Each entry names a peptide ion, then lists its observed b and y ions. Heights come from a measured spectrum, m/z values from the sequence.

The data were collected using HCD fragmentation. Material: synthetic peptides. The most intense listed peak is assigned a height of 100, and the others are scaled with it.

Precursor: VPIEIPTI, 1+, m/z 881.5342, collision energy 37
BEGIN PEAKS
132.102   1% y1
197.128   36% b2
233.150   11% y2
310.213   19% b3
330.202   23% y3
439.255   100% b4
443.286   2% y4
552.339   5% b5
649.392   1% b6
END PEAKS

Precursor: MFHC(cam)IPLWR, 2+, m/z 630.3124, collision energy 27
BEGIN PEAKS
175.119   9% y1
279.116   2% b2
361.198   2% y2
416.175   21% b3
474.282   1% y3
491.258   100% y7(2+)
564.792   14% y8(2+)
571.335   33% y4
576.206   11% b4
684.419   18% y5
689.290   8% b5
844.450   41% y6
981.509   13% y7
END PEAKS

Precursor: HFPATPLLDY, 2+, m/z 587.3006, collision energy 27
BEGIN PEAKS
182.081   57% y1
277.640   1% b5(2+)
285.135   30% b2
297.108   88% y2
326.166   30% b6(2+)
382.708   18% b7(2+)
410.192   12% y3
439.250   46% b8(2+)
453.224   5% b4
496.764   2% b9(2+)
523.276   1% y4
554.272   54% b5
620.329   25% y5
651.325   1% b6
721.377   2% y6
764.409   100% b7
877.493   70% b8
889.467   1% y8
992.520   49% b9
END PEAKS

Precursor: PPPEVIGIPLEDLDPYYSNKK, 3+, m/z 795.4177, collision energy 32
BEGIN PEAKS
147.113   7% y1
195.113   11% b2
275.208   4% y2
389.251   7% y3
421.208   12% b4
450.235   68% y7(2+)
476.283   20% y4
507.748   8% y8(2+)
520.277   28% b5
564.290   4% y9(2+)
621.804   3% y10(2+)
633.361   31% b6
639.346   23% y5
686.325   4% y11(2+)
690.382   47% b7
742.867   2% y12(2+)
791.393   27% y13(2+)
802.409   13% y6
803.466   100% b8
876.446   2% y15(2+)
899.462   90% y7
932.988   1% y16(2+)
1013.603   5% b10
1014.489   24% y8
1095.570   2% y19(2+)
1127.573   8% y9
1142.646   2% b11
1144.096   2% y20(2+)
1242.600   12% y10
1257.672   11% b12
1371.643   12% y11
1484.727   3% y12
1485.784   9% b14
1581.780   8% y13
END PEAKS

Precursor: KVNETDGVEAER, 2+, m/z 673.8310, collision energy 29
BEGIN PEAKS
175.119   33% y1
228.171   19% b2
471.256   13% b4
660.331   61% y6
687.331   26% b6
775.358   20% y7
876.406   38% y8
1005.448   20% y9
1119.491   100% y10
1218.560   59% y11
END PEAKS

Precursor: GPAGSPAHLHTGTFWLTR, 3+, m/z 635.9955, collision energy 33
BEGIN PEAKS
155.081   94% b2
175.119   20% y1
226.119   28% b3
276.167   6% y2
283.140   9% b4
370.172   7% b5
389.251   6% y3
463.236   3% b10(2+)
542.270   2% b12(2+)
559.791   10% y9(2+)
575.330   12% y4
616.333   11% y10(2+)
675.321   5% b8
684.862   29% y11(2+)
720.381   10% y12(2+)
722.398   11% y5
768.907   74% y13(2+)
788.405   4% b9
812.423   17% y14(2+)
823.446   14% y6
840.934   60% y15(2+)
876.452   91% y16(2+)
880.468   46% y7
981.515   65% y8
1118.574   100% y9
1231.658   37% y10
1368.717   9% y11
1439.754   2% y12
END PEAKS

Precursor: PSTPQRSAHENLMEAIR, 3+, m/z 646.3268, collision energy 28
BEGIN PEAKS
175.119   12% y1
185.092   17% b2
286.140   11% b3
359.240   6% y3
481.744   22% b9(2+)
488.283   12% y4
546.265   25% b10(2+)
556.779   14% y9(2+)
603.286   26% b11(2+)
619.323   29% y5
659.829   22% b12(2+)
732.407   13% y6
789.870   5% b14(2+)
825.421   18% b8
826.420   100% y14(2+)
846.450   29% y7
876.944   41% y15(2+)
881.931   5% b16(2+)
920.460   97% y16(2+)
975.493   20% y8
END PEAKS

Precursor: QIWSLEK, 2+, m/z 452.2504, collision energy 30
BEGIN PEAKS
147.113   37% y1
242.150   7% b2
276.155   28% y2
331.679   11% y5(2+)
389.239   21% y3
428.229   1% b3
476.271   87% y4
662.351   100% y5
757.388   3% b6
775.435   6% y6
END PEAKS

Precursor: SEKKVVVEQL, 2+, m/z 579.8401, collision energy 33
BEGIN PEAKS
132.102   33% y1
217.082   40% b2
260.160   44% y2
336.208   7% b6(2+)
345.177   10% b3
385.742   6% b7(2+)
389.203   9% y3
450.263   23% b8(2+)
471.803   4% y8(2+)
473.272   31% b4
488.271   3% y4
514.293   34% b9(2+)
572.340   71% b5
671.409   100% b6
770.477   81% b7
814.503   9% y7
899.520   67% b8
942.598   18% y8
1027.578   13% b9
END PEAKS

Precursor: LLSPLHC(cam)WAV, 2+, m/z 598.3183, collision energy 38
BEGIN PEAKS
118.086   39% y1
189.123   27% y2
227.175   100% b2
314.207   16% b3
375.203   2% y3
504.260   9% b8(2+)
524.344   3% b5
535.233   8% y4
661.403   8% b6
672.292   43% y5
785.376   4% y6
821.434   8% b7
882.429   18% y7
969.461   23% y8
1007.513   2% b8
1082.545   2% y9
END PEAKS

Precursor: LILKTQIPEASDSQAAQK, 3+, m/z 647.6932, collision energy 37
BEGIN PEAKS
147.113   55% y1
227.175   93% b2
275.171   24% y2
340.259   24% b3
346.208   45% y3
417.246   35% y4
566.267   37% y11(2+)
569.402   16% b5
632.336   50% y6
697.461   72% b6
747.363   47% y7
810.545   34% b7
834.395   78% y8
905.432   100% y9
1034.475   42% y10
1131.528   84% y11
END PEAKS

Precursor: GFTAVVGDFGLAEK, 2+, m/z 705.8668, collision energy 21
BEGIN PEAKS
147.113   5% y1
205.097   8% b2
276.155   6% y2
306.145   18% b3
347.193   12% y3
377.182   33% b4
460.277   3% y4
468.245   1% y9(2+)
476.250   62% b5
517.298   8% y5
517.779   3% y10(2+)
553.298   2% y11(2+)
575.319   38% b6
603.822   11% y12(2+)
632.340   6% b7
664.366   9% y6
677.356   1% y13(2+)
747.367   2% b8
779.393   14% y7
836.415   100% y8
894.436   2% b9
935.483   91% y9
951.457   2% b10
1034.552   30% y10
1064.541   3% b11
1105.589   11% y11
1135.578   2% b12
1206.636   3% y12
1264.621   2% b13
END PEAKS

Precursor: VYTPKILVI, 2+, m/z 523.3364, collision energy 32
BEGIN PEAKS
132.102   51% y1
231.170   20% y2
263.139   54% b2
364.187   100% b3
682.486   29% y6
702.419   17% b6
783.534   26% y7
815.503   39% b7
914.571   8% b8
946.597   5% y8
END PEAKS